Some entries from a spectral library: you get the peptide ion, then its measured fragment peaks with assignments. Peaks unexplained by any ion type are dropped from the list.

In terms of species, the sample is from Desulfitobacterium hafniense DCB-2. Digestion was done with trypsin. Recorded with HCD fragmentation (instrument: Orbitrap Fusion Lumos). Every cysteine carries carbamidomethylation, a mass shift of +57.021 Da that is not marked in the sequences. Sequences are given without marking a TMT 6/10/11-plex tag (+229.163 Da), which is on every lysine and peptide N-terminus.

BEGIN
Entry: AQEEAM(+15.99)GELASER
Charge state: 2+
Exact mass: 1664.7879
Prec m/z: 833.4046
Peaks
801.404   999 precursor-CH4SO++
758.388   348 b5
230.171   221 intact tag
1027.492   217 b8-CH4SO
175.119   178 y1
687.353   172 b4
301.208   143 b1
558.311   130 b3
915.456   122 y9-CH4SO
761.381   118 y7
1044.499   116 y10-CH4SO
575.317   116 y5
659.359   105 a4
429.268   104 b2
1301.599   94 y12-CH4SO
1173.540   90 y11-CH4SO
273.213   90 a1
530.316   73 a3
898.449   71 b7-CH4SO
841.428   68 b6-CH4SO
1140.577   68 b9-CH4SO
844.418   64 y8-CH4SO
887.424   61 b6-H2O
374.168   54 y3-NH3
1211.614   50 b10-CH4SO
304.163   39 y2
730.396   38 a5
1091.491   37 b8
401.273   36 a2
462.232   35 y4
158.093   34 y1-NH3
445.206   27 y4-NH3
391.195   26 y3
287.136   25 y2-NH3
704.360   20 y6
END
Certainty: secure, 99%

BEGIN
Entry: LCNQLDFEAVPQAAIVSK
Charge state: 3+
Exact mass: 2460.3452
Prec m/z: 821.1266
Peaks
973.501   999 b6
562.379   529 y3
463.310   507 y2
1042.650   457 y8
226.120   433 internal PQ
745.390   422 b4
297.157   392 internal PQA
1249.613   372 b8
368.195   329 internal PQAA
1320.649   319 b9
120.081   309 immonium F
675.464   287 y4
817.538   261 y6
858.474   247 b5
230.171   235 intact tag
746.501   235 y5
376.278   216 y1
1120.571   194 b7
503.288   155 b2
617.331   146 b3
343.256   137 b1
277.120   122 internal FE
235.109   114 internal DF-CO
1419.718   114 b10
717.395   109 a4
198.125   103 internal PQ-CO
481.279   81 internal PQAAI
1221.618   73 a8
263.104   62 internal DF
956.475   58 b6-NH3
315.261   58 a1
1292.654   53 a9
830.480   47 a5
945.597   46 y7
1092.575   44 a7
392.147   42 internal DFE
271.141   41 internal QAA
928.572   36 y7-NH3
200.104   34 internal QA
229.119   33 internal LD
589.336   33 a3
1391.721   31 a10
348.157   29 internal FEA
249.125   29 internal FE-CO
1303.630   28 b9-NH3
1232.590   24 b8-NH3
END
Certainty: secure, 99%

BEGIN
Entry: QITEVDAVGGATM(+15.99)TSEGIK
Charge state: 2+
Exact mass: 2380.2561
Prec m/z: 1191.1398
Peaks
915.503   999 b6
230.171   702 intact tag
358.231   641 b1
376.277   624 y1
471.315   500 b2
701.405   460 b4
1232.670   428 y11-CH4SO
986.539   421 b7
330.235   356 a1
546.385   339 y3
762.457   308 y5
1402.776   240 y13-CH4SO
673.408   220 a4
572.364   199 b3
675.427   187 y4
443.321   174 a2
101.073   110 immonium Q
END
Certainty: secure, 99%

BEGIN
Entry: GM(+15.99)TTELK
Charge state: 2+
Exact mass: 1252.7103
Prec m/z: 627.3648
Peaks
595.366   999 precursor-CH4SO++
719.454   141 y4
230.171   117 intact tag
701.370   90 b5-CH4SO
376.278   66 y1
489.362   62 y2
820.502   50 y5
618.405   46 y3
814.455   45 b6-CH4SO
287.193   34 b1
803.475   24 y5-NH3
572.327   22 b4-CH4SO
903.539   21 y6-CH4SO
471.279   19 b3-CH4SO
370.231   18 b2-CH4SO
765.369   13 b5
259.198   10 a1
END
Certainty: secure, 99%

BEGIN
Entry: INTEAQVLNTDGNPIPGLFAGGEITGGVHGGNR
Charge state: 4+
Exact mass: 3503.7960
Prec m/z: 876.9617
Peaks
886.486   999 b6
687.390   519 b4
985.554   455 b7
1210.595   434 y13
758.427   373 b5
268.166   304 internal IPG
155.082   292 internal PG
854.425   281 y9
1281.632   264 y14
1098.638   196 b8
753.377   180 y8
848.935   176 y18++ 13C
1695.858   176 y18
540.265   156 y5
403.206   149 y4
858.491   141 a6
967.510   136 y10
1429.704   131 y15 13C
558.347   130 b3
1428.702   125 y15
848.434   122 y18++
1153.574   109 y12
216.099   90 internal NT
200.104   87 internal AQ
457.299   80 b2
1212.685   76 b9
343.256   75 b1
659.395   73 a4
120.081   72 immonium F
415.235   68 internal PGLF
1096.552   67 y11
486.273   59 internal PGLFA
230.171   59 intact tag
228.135   57 internal QV
957.559   50 a7
269.125   49 internal GNP
172.109   49 internal AQ-CO
217.083   46 internal TD
730.431   45 a5
1193.573   44 y13-NH3
639.333   44 y6
287.099   44 internal DGN
199.072   43 internal TD-H2O
315.131   42 internal AGGE
198.088   40 internal NT-H2O
388.148   40 internal NTDG
END
Certainty: secure, 99%

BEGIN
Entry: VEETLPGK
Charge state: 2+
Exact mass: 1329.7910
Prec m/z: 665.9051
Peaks
230.171   999 intact tag
530.352   591 y3
376.277   319 y1
688.374   229 b4
329.239   211 b1
801.458   195 b5
458.283   188 b2
301.245   179 a1
587.326   133 b3
433.299   114 y2
773.462   97 a5
643.437   91 y4
660.379   75 a4
1002.568   65 y7
670.365   60 b4-H2O
102.055   40 immonium E
END
Certainty: secure, 99%